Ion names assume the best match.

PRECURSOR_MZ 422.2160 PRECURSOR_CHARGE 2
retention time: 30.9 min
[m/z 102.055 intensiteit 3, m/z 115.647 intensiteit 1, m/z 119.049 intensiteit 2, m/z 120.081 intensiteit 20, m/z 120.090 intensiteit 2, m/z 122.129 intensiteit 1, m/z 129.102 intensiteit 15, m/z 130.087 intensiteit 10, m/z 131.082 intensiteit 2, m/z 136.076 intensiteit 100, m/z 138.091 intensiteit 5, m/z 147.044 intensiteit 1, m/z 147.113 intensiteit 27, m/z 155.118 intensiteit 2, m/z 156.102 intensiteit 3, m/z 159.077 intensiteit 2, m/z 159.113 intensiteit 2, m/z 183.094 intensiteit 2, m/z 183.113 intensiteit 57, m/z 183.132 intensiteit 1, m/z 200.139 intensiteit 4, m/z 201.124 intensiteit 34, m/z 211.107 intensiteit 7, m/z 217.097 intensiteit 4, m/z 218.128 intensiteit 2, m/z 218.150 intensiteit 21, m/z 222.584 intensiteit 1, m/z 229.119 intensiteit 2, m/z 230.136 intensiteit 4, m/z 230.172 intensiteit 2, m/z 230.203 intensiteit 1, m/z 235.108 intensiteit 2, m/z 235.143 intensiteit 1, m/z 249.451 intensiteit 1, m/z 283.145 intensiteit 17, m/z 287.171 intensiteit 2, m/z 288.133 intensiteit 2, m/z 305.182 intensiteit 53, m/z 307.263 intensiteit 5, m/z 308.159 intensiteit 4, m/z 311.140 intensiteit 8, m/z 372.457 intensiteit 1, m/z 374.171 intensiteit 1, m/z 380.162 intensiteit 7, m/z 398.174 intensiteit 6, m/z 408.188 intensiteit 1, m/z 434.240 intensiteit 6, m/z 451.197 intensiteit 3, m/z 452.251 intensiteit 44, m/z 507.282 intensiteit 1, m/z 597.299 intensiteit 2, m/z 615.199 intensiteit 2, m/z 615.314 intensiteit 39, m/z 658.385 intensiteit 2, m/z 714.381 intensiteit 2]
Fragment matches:
| m/z | ion |
|---|---|
| 147.11 | y1 |
| 218.15 | y2 |
| 305.18 | y3 |
| 452.25 | y4 |
| 615.31 | y5 |
| 308.16 | y5++ |
| 714.38 | y6 |
| 229.12 | b2 |
| 129.10 | y1-H2O |
| 130.09 | y1-NH3 |
| 200.14 | y2-H2O |
| 287.17 | y3-H2O |
| 434.24 | y4-H2O |
| 597.30 | y5-H2O |
| 211.11 | b2-H2O |
| 374.17 | b3-H2O |
| 102.06 | a1 |
| 201.12 | a2 |
| 131.08 | internal SA-CO |
| 159.08 | internal SA |
| 217.10 | internal FS-H2O |
| 235.11 | internal FS |
| 283.15 | internal YF-CO |
| 311.14 | internal YF |
| 380.16 | internal YFS-H2O |
| 398.17 | internal YFS |
| 120.08 | imm F |
| 136.08 | imm Y |
Best hit: EVYFSAK (0.99)
Modifications: none
Chemical formula: C40H58N8O12
Intensity explained: 80%
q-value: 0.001
Protein: Putative vitellogenin (A0A6B0VFW3)
Location: 691-697
Order taken from the database: none

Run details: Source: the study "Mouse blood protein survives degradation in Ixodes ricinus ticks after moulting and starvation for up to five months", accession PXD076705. Biological source: Ixodes ricinus. Recorded for this sample: material: whole tick protein extract (pooled ticks). Peptides were produced with trypsin as the protease. Acquired on Q Exactive HF with HCD.